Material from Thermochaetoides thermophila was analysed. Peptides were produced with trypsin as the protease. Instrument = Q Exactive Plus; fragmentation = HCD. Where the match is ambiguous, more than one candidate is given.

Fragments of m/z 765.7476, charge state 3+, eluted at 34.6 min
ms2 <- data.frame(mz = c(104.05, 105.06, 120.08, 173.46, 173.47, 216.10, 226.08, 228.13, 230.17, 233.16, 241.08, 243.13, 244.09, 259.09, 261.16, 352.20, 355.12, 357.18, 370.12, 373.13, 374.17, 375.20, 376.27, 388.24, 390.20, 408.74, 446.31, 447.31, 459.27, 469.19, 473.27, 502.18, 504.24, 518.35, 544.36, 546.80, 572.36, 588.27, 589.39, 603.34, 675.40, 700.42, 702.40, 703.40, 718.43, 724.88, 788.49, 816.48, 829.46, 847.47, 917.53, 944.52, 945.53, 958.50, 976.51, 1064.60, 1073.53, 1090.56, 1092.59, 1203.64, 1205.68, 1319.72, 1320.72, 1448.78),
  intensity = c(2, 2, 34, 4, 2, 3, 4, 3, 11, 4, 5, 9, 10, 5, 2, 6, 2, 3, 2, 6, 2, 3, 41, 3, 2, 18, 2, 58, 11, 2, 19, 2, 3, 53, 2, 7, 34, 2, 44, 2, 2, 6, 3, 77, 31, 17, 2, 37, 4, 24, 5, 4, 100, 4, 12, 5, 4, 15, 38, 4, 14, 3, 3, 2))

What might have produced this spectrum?
(+229.16)-SAALMLEFLNEEEAAAK(+229.16)
Est. probability: 0.99

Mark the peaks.
* 104.05 = M immonium
* 120.08 = F immonium
* 216.10 = internal NE-CO
* 226.08 = internal NE-H2O
* 228.13 = internal LN
* 230.17 = intact tag
* 233.16 = internal FL-CO
* 241.08 = internal EE-H2O
* 243.13 = internal LE
* 244.09 = internal NE
* 259.09 = internal EE
* 261.16 = internal FL
* 355.12 = internal NEE-H2O
* 357.18 = internal LNE
* 373.13 = internal NEE
* 374.17 = internal MLE
* 375.20 = internal FLN
* 376.27 = y(1)
* 388.24 = b(2)
* 390.20 = internal LEF
* 447.31 = y(2)
* 459.27 = b(3)
* 502.18 = internal NEEE
* 504.24 = internal EFLN
* 518.35 = y(3)
* 544.36 = a(4)
* 572.36 = b(4)
* 589.39 = y(4)
* 675.40 = a(5)
* 700.42 = y(5)-H2O
* 703.40 = b(5)
* 718.43 = y(5)
* 788.49 = a(6)
* 816.48 = b(6)
* 829.46 = y(6)-H2O
* 847.47 = y(6)
* 917.53 = a(7)
* 945.53 = b(7)
* 958.50 = y(7)-H2O
* 976.51 = y(7)
* 1064.60 = a(8)
* 1073.53 = y(8)-NH3
* 1090.56 = y(8)
* 1092.59 = b(8)
* 1203.64 = y(9)
* 1205.68 = b(9)
* 1319.72 = b(10)
* 1320.72 = b(10)+i

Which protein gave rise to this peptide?
homoisocitrate dehydrogenase (CTHT_0055150, G0SBX6, Chaetomium thermophilum), residues 307 to 323.

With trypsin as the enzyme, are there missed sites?
No site was missed.